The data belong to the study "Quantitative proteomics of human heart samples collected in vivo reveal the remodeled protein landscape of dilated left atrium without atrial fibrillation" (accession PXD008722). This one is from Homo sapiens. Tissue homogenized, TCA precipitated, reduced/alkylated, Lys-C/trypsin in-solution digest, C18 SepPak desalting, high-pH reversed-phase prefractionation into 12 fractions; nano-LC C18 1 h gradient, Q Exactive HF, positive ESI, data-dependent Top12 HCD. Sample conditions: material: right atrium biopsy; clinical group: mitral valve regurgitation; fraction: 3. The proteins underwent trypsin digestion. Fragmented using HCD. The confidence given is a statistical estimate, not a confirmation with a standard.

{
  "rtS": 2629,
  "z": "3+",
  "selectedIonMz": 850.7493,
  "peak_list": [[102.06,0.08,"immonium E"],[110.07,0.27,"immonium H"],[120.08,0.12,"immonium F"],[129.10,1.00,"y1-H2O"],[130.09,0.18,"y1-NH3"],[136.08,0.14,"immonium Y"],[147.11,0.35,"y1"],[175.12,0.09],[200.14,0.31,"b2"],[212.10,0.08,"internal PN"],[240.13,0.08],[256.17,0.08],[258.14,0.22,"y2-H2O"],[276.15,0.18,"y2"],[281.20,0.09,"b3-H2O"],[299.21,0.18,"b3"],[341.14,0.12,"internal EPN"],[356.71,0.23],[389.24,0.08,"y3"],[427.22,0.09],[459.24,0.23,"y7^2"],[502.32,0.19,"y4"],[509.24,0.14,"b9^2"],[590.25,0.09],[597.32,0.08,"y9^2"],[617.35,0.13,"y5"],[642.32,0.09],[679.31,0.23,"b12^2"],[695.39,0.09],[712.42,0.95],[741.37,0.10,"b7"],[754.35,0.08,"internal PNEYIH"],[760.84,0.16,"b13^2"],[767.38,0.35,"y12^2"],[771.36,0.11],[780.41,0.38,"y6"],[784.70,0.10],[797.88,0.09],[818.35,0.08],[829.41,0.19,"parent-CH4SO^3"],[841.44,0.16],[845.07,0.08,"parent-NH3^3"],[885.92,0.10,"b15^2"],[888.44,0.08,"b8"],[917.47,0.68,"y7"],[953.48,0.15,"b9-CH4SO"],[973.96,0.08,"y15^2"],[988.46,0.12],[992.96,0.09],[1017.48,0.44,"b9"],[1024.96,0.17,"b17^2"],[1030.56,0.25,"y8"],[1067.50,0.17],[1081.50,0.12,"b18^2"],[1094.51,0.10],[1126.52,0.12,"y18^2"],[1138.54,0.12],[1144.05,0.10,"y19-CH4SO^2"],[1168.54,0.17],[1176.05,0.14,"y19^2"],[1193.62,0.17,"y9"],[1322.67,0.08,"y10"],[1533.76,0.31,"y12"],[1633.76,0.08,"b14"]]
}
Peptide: AKVAM(ox)SHFEPNEYIHYDLLEK [0.99]
Modifications: oxidation on M5
Molecular formula: C116H172N28O35S
Error: +0.0 ppm
Intensity explained: 74%
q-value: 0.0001
Neutral mass: 2549.226 Da
Residues the ladder does not order: A1-K2, A4-S6, P10-N11